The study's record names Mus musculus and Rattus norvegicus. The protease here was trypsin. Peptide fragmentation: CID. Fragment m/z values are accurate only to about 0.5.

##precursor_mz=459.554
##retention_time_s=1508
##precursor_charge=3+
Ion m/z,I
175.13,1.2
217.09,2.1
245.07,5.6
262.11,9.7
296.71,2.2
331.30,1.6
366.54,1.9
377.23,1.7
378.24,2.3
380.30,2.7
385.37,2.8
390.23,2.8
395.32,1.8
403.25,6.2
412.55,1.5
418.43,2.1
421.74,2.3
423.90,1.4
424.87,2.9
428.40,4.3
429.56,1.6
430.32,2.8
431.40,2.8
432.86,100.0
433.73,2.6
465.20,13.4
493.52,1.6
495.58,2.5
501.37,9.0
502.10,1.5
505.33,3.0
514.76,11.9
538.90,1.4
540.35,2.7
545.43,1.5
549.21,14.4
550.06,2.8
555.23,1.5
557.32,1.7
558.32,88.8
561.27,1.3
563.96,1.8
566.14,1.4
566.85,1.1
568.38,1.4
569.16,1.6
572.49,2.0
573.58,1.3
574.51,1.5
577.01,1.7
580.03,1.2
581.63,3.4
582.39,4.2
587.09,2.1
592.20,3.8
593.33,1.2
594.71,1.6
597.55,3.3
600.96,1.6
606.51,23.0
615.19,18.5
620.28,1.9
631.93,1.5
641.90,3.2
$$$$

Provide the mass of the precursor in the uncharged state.
Computed: 1375.640 Da. Method: (m/z − 1.00728) × 3.

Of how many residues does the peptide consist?
Residues: 12.

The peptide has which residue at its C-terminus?
K = lysine.

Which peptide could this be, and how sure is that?
- FNSVSSYSDSRK | 99%

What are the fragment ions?
558.32  y10++
615.19  y11++
549.21  y10-H2O++
465.20  y8++
514.76  y9++
262.11  b2
245.07  b2-NH3
592.20  y5
505.33  y4
390.23  y3
378.24  y6++
421.74  y7++
593.33  y5 isotope

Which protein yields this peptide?
Nitric oxide synthase 1 (Nos1, Q9Z0J4, Mus musculus), residues 845 to 856 (other genes whose proteins hold it: 2).